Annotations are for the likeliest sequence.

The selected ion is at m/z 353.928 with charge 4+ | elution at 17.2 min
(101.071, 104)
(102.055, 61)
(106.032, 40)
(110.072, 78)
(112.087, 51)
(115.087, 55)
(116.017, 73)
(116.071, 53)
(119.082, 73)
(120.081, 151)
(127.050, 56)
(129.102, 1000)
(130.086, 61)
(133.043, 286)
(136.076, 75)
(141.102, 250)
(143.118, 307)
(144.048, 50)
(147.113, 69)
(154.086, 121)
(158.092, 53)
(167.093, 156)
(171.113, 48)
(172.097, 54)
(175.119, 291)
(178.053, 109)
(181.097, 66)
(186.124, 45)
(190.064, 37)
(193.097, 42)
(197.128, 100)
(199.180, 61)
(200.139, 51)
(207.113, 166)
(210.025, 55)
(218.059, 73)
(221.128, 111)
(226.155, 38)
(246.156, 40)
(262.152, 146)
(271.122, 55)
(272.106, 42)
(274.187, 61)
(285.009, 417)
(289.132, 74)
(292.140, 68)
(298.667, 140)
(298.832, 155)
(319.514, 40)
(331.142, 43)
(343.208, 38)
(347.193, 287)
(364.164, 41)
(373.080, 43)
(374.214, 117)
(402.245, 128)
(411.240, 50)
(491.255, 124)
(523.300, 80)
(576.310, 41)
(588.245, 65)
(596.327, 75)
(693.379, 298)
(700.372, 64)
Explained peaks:
175.12,y1 +R
274.19,y2 +V
402.25,y3 +Q
596.33,y4 +H[Carbamidomethyl]
298.67,y4²⁺
693.38,y5 +P
347.19,y5²⁺
411.24,y6²⁺ +K
491.26,y7²⁺ +C[Carbamidomethyl]
576.31,y9²⁺ +GL
158.09,y1-NH3
331.14,int(C[Carbamidomethyl]GL)
101.07,immonium Q
110.07,immonium H
112.09,immonium R-NH3
133.04,immonium C(cam)
Possible peptides:
#1 TC[Carbamidomethyl]GLC[Carbamidomethyl]KPH[Carbamidomethyl]QVR (90%)
Mods: carbamidomethylation on C2, carbamidomethylation on C5 and carbamidomethylation on H8
Chemical formula: C57H97N21O17S2
Calculated monoisotopic mass: 1411.6813 Da
Explained intensity: 29%
Neutral mass: 1411.683 Da

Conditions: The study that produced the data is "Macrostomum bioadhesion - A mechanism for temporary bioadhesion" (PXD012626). The sample was prepared from Macrostomum lignano. Footprint, tail tissue or PNA pull-down proteins reduced (DTT), alkylated (iodoacetamide), digested with trypsin, chymotrypsin, V8, LysC or LysN, ZipTip C18 cleanup; nano-HPLC C18 column coupled to Q Exactive. Conditions of this sample: strain: DV1; material: adhesive footprints. The peptides come from proteins digested with trypsin. Acquired on Q Exactive with HCD.